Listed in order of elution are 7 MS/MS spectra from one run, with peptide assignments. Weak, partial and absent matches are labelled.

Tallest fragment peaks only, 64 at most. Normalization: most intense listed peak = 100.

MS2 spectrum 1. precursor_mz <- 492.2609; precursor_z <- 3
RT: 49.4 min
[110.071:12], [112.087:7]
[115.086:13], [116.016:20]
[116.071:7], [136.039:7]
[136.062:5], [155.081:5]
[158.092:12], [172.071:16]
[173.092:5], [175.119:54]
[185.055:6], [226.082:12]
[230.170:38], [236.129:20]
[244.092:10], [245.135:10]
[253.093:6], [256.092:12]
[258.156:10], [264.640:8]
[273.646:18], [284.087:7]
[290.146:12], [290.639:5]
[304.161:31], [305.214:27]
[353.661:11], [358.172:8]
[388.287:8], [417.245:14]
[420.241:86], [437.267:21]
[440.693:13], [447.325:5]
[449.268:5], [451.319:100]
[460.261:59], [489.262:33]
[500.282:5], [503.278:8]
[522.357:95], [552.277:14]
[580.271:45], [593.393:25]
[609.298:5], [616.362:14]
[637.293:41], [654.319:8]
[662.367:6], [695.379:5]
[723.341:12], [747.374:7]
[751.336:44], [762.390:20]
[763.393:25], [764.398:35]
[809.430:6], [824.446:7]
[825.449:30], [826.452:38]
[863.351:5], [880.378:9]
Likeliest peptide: (tmtpro)-DC(cam)GNEAAK(tmtpro) as its M+2 isotope [0.99]
Theoretical neutral mass: 1471.7586 Da; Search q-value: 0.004; Residues whose order the peaks leave open: none
Ions assigned:
m/z 451.32: y1
m/z 522.36: y2
m/z 420.24: b1
m/z 580.27: b2
m/z 751.34: b4
m/z 637.29: b3
m/z 305.21: intact tag
m/z 593.39: y3
m/z 552.28: a2
m/z 723.34: a4
m/z 880.38: b5
m/z 863.35: b5-NH3
m/z 609.30: a3

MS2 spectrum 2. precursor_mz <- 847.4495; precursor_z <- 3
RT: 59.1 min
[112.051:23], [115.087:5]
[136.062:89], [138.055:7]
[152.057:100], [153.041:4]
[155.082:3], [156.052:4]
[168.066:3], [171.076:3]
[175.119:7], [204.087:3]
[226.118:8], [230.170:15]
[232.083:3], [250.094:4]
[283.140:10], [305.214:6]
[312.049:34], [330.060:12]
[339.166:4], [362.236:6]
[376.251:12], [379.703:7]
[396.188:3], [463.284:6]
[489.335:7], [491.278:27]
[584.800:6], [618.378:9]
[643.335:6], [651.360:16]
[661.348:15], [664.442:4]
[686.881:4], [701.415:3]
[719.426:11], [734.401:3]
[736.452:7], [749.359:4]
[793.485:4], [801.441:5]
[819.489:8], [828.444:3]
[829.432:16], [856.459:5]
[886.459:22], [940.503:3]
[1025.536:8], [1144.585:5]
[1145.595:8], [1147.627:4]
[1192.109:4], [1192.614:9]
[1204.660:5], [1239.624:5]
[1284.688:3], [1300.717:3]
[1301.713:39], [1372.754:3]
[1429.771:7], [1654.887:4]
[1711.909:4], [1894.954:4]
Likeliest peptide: (tmtpro)-GEP(ox)GPAGPQGAPGPAGEEGK(tmtpro)R [0.75]; else something else [0.25]
Ions assigned:
m/z 1301.71: y10
m/z 491.28: b2
m/z 886.46: b7
m/z 651.36: y10++
m/z 829.43: b6
m/z 661.35: b4
m/z 283.14: internal GPQ
m/z 1025.54: y19++
m/z 226.12: internal GPA
m/z 175.12: y1
m/z 1429.77: y12
m/z 305.21: intact tag
m/z 362.24: b1
m/z 643.34: b4-H2O
m/z 463.28: a2
m/z 801.44: a6
m/z 1204.66: y9
m/z 1239.62: b11
m/z 856.46: y15++
m/z 664.44: y3
m/z 686.88: y11++
m/z 793.49: y4
m/z 339.17: internal P(ox)GPA
m/z 1654.89: y14
m/z 1711.91: y15
m/z 1284.69: y10-NH3
m/z 1372.75: y11
m/z 940.50: y17++
m/z 396.19: internal P(ox)GPAG

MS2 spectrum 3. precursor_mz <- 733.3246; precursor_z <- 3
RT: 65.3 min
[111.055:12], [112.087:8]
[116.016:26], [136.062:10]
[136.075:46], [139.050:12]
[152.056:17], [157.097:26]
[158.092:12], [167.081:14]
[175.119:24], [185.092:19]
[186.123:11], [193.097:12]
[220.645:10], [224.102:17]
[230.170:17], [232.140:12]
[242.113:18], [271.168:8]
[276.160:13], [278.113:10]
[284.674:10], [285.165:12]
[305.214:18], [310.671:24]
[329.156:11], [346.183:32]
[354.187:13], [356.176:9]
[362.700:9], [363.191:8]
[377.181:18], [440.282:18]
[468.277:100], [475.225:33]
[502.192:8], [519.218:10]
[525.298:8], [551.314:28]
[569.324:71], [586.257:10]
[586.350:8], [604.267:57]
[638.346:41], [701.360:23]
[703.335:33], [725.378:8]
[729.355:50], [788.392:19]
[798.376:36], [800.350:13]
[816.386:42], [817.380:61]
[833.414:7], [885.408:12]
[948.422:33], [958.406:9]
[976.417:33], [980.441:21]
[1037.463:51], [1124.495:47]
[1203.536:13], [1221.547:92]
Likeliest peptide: (tmtpro)-YTC(cam)SC(cam)PSGYNVEENGR as its M+1 isotope [0.99]
Theoretical neutral mass: 2195.9537 Da; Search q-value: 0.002; Residues whose order the peaks leave open: none
Ions assigned:
m/z 468.28: b1
m/z 1221.55: y11
m/z 569.32: b2
m/z 817.38: y7
m/z 604.27: y5
m/z 1037.46: y9
m/z 729.36: b3
m/z 1124.50: y10
m/z 136.08: Y immonium
m/z 816.39: b4
m/z 798.38: b4-H2O
m/z 948.42: a5
m/z 976.42: b5
m/z 475.23: y4
m/z 703.34: y6
m/z 346.18: y3
m/z 551.31: b2-H2O
m/z 157.10: internal PS-CO
m/z 175.12: y1
m/z 701.36: a3
m/z 980.44: y8
m/z 788.39: a4
m/z 185.09: internal PS
m/z 440.28: a1
m/z 377.18: internal YNV
m/z 305.21: intact tag
m/z 242.11: internal PSG
m/z 224.10: internal PSG-H2O
m/z 167.08: internal PS-H2O
m/z 1203.54: y11-H2O
m/z 800.35: y7-NH3
m/z 232.14: y2
m/z 158.09: y1-NH3
m/z 329.16: y3-NH3
m/z 278.11: internal YN
m/z 586.26: y5-H2O
m/z 519.22: internal PSGYN
m/z 958.41: b5-H2O
m/z 112.09: R-NH3 immonium

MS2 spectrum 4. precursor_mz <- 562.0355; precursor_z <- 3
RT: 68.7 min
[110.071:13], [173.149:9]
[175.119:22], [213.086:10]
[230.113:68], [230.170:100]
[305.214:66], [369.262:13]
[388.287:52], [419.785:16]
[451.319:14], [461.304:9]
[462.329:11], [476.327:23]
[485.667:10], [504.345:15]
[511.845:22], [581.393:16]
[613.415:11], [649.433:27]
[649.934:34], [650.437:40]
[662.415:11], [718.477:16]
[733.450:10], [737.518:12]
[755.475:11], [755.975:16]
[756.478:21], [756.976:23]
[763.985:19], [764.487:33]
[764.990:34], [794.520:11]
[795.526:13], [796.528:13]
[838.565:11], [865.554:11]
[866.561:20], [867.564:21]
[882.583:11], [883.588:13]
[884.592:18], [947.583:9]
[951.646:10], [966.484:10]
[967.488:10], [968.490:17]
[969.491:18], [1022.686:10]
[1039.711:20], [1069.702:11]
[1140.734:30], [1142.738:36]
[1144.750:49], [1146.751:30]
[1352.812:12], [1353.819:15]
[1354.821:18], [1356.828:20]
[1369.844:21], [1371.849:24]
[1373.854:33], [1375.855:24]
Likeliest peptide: (tmtpro)-K(tmtpro)TLAK(tmtpro)PN [0.95]
Theoretical neutral mass: 1683.0865 Da; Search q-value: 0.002; Residues whose order the peaks leave open: P6-N7
Ions assigned:
m/z 230.11: y2
m/z 305.21: intact tag
m/z 476.33: b3++
m/z 511.85: b4++
m/z 419.79: b2++
m/z 369.26: b1++
m/z 737.52: b1
m/z 662.42: y3
m/z 838.57: b2
m/z 951.65: b3
m/z 213.09: y2-NH3
m/z 733.45: y4
m/z 1022.69: b4
m/z 947.58: y6

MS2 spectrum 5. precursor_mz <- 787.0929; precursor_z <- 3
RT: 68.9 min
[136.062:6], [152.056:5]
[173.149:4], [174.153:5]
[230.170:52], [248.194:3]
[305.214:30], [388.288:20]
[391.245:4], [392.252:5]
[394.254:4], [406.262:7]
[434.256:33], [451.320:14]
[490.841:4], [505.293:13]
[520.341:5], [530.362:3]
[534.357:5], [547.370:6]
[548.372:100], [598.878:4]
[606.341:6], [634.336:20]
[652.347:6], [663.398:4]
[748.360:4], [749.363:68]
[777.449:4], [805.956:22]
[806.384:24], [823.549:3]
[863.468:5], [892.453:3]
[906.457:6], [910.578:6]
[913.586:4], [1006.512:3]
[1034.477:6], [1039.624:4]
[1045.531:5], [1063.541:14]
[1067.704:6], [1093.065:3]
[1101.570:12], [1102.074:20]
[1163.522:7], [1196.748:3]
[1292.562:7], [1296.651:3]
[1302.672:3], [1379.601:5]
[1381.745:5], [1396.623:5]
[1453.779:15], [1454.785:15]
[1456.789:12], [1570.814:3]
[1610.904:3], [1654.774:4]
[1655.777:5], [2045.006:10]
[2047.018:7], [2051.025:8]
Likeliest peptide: (tmtpro)-EAEDGPMEESK(tmtpro)PK(tmtpro) [0.99]
Theoretical neutral mass: 2358.2559 Da; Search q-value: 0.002; Residues whose order the peaks leave open: P6-M7
Ions assigned:
m/z 548.37: y2
m/z 749.36: b4
m/z 434.26: b1
m/z 305.21: intact tag
m/z 806.38: b5
m/z 805.96: y9++
m/z 634.34: b3
m/z 451.32: y1
m/z 505.29: b2
m/z 1163.52: b8
m/z 1292.56: b9
m/z 406.26: a1
m/z 906.46: b11++
m/z 1067.70: y4
m/z 1034.48: b7
m/z 606.34: a3
m/z 534.36: y4++
m/z 1379.60: b10
m/z 520.34: internal SK(tmtpro)
m/z 863.47: y10++
m/z 777.45: y8++
m/z 663.40: y6++
m/z 598.88: y5++
m/z 490.84: y3++
m/z 1196.75: y5
m/z 1006.51: internal PMEESK(tmtpro)
m/z 1610.90: y9
m/z 530.36: y2-H2O

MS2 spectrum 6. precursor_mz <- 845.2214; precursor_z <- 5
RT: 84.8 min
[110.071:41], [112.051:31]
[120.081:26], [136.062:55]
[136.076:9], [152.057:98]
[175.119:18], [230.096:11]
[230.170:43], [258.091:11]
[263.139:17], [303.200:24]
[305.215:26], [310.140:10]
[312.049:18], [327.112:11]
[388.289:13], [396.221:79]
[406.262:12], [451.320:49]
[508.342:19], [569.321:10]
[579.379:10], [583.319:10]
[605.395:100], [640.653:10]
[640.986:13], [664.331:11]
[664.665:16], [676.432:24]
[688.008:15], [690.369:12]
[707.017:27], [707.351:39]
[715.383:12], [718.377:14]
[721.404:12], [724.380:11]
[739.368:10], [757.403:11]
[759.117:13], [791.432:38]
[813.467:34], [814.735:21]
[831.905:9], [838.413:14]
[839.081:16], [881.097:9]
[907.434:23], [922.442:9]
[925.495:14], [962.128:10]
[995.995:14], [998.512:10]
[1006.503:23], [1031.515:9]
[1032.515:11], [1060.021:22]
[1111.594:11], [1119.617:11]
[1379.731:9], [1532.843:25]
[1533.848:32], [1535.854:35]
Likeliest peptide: (tmtpro)-SRQDPGTDRTEDSGLAAGPPEAAGENFAPC(cam)SVAPGK(tmtpro) as its M+1 isotope [0.90]
Theoretical neutral mass: 4220.0690 Da; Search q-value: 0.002; Residues whose order the peaks leave open: S1-D4, P5-D12, S13-L15, P20-E21, A23-G24, E25-N26, F27-A28, P29-V32
Ions assigned:
m/z 605.40: y3
m/z 396.22: b4++
m/z 451.32: y1
m/z 707.35: b18+++ isotope
m/z 791.43: b4
m/z 707.02: b18+++
m/z 305.22: intact tag
m/z 120.08: F immonium
m/z 303.20: y3++
m/z 676.43: y4
m/z 1060.02: b18++
m/z 814.74: b21+++
m/z 508.34: y2
m/z 664.67: b16+++ isotope
m/z 688.01: b17+++
m/z 838.41: b22+++
m/z 996.00: b16++
m/z 640.99: b15+++ isotope
m/z 664.33: b16+++
m/z 1119.62: y8
m/z 739.37: b19+++
m/z 640.65: b15+++
m/z 962.13: b26+++
m/z 1031.52: b17++
m/z 881.10: b24+++
m/z 831.91: b12++

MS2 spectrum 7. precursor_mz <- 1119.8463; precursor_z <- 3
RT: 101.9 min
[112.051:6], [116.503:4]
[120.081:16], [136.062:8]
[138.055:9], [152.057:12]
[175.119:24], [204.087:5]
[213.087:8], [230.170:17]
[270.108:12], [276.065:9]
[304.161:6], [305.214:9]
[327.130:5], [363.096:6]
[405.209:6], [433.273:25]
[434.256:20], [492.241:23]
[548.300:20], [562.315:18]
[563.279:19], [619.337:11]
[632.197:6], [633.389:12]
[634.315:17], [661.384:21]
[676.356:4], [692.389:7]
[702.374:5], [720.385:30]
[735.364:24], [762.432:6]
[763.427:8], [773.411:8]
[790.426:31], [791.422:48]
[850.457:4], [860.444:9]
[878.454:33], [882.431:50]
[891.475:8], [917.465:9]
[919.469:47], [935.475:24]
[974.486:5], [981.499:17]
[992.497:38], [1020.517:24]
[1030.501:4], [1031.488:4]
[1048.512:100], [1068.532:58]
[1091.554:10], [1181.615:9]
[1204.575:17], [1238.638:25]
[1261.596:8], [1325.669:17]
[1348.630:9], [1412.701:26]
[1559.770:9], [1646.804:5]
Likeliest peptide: (tmtpro)-QEGTASGGPDGSC(cam)DSSFSSGISVFTAASTER as its M+1 isotope [0.99]
Theoretical neutral mass: 3355.5071 Da; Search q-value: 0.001; Residues whose order the peaks leave open: P9-D10, C13-S15
Ions assigned:
m/z 1068.53: y10
m/z 882.43: y8
m/z 791.42: b5
m/z 992.50: b8
m/z 878.45: b6
m/z 720.39: b4
m/z 1412.70: y14
m/z 1238.64: y12
m/z 433.27: b1
m/z 175.12: y1
m/z 735.36: y7
m/z 935.48: b7
m/z 492.24: y4
m/z 563.28: y5
m/z 562.32: b2
m/z 634.32: y6
m/z 981.50: y9
m/z 1325.67: y13
m/z 1204.58: b10
m/z 120.08: F immonium
m/z 270.11: internal GPD
m/z 619.34: b3
m/z 305.21: intact tag
m/z 1181.62: y11
m/z 1348.63: b12
m/z 1559.77: y15
m/z 917.47: b7-H2O
m/z 276.07: internal C(cam)D
m/z 860.44: b6-H2O
m/z 773.41: b5-H2O
m/z 763.43: a5
m/z 1261.60: b11
m/z 213.09: internal PD
m/z 692.39: a4
m/z 363.10: internal SC(cam)D
m/z 632.20: internal PDGSC(cam)D
m/z 405.21: y3
m/z 304.16: y2
m/z 974.49: b8-H2O
m/z 702.37: b4-H2O
m/z 327.13: internal GGPD
m/z 1646.80: y16
m/z 850.46: a6

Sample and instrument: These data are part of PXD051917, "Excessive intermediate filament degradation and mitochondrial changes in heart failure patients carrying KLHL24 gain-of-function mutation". Source species: Homo sapiens. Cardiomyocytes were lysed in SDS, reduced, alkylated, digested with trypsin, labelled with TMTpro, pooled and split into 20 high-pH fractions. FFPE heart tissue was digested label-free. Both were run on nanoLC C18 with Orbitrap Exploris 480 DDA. Proteins were proteolysed with trypsin. Fragmentation: HCD; instrument: Orbitrap Exploris 480.